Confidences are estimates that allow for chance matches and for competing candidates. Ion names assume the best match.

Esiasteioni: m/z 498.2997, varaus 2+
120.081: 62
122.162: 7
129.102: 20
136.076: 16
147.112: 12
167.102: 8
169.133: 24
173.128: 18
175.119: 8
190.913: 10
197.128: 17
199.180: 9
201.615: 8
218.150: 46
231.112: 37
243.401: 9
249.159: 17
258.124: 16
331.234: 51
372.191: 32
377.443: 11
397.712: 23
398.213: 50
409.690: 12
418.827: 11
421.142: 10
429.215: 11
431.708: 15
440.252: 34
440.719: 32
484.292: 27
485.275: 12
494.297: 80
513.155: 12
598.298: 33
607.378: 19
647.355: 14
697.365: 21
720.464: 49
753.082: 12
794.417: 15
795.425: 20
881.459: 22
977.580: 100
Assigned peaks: 147.11: y1, 218.15: y2, 331.23: y3, 494.30: y4, 607.38: y5, 720.46: y6, 129.10: y1-H2O, 258.12: b2-H2O, 372.19: b3-NH3, 484.29: b4-H2O, 485.28: b4-NH3, 647.36: b5-H2O, 120.08: imm(F), 136.08: imm(Y)
Best match: QFLLYIAK
Certainty: confident, 99%
Mods: none
Precursor mass error: -0.3 ppm
Matched intensity: 42%
Bonds covered: 6 of 7
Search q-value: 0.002
Measured neutral mass: 994.585 Da

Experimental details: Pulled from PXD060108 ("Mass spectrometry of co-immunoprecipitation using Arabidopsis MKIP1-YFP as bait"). Sample origin: Arabidopsis thaliana. Experimental condition: strain: Col-0; extract: anti-YFP co-immunoprecipitate. Peptides were generated by digestion with trypsin. Spectra from Q Exactive. Multiply charged fragments may be listed at their singly charged m/z, since the data were charge-deconvoluted.